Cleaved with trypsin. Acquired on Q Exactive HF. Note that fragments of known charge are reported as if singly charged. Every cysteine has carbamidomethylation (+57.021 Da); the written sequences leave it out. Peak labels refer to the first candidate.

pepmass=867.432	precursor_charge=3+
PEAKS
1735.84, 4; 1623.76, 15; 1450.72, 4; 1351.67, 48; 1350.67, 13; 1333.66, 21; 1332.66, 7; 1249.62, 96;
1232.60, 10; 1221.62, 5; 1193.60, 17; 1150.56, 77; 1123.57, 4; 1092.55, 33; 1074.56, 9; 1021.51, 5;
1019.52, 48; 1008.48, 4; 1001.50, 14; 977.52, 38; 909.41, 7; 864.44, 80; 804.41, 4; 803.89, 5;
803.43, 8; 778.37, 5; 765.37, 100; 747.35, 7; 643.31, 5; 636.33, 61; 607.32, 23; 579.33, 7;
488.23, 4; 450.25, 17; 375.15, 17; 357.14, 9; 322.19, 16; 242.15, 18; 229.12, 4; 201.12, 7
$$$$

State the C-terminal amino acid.
R = arginine.

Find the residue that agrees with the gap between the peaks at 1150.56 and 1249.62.
Observed 99.06, residue mass 99.07, matched to valine (V).

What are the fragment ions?
322.19 → y2
450.25 → y3
636.33 → y4
765.37 → y5
864.44 → y6
977.52 → y7
1092.55 → y8
1193.60 → y9
1351.67 → y11
1450.72 → y12
242.15 → b2
607.32 → b5
1019.52 → b9
1150.56 → b10
1249.62 → b11
1350.67 → b12
1623.76 → b15
1001.50 → b9-H2O
1232.60 → b11-NH3
1332.66 → b12-H2O
1333.66 → b12-NH3
579.33 → a5
201.12 → internal VT
229.12 → internal VE
375.15 → internal TGTD
643.31 → internal PVSEMV

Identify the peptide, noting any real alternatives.
LQVEHPVSEMVTGTDLVEWQFR
P(correct): 99%

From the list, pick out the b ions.
b2, b5, b9, b10, b11, b12 and b15.

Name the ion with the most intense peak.
m/z 765.37 is due to y5, that is, the last 5 residues (EWQFR), charge 1+.

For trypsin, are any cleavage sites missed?
It has none.

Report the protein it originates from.
Uncharacterized protein (SMACR_01282, A0A8S8ZXI4), residues 344 to 365.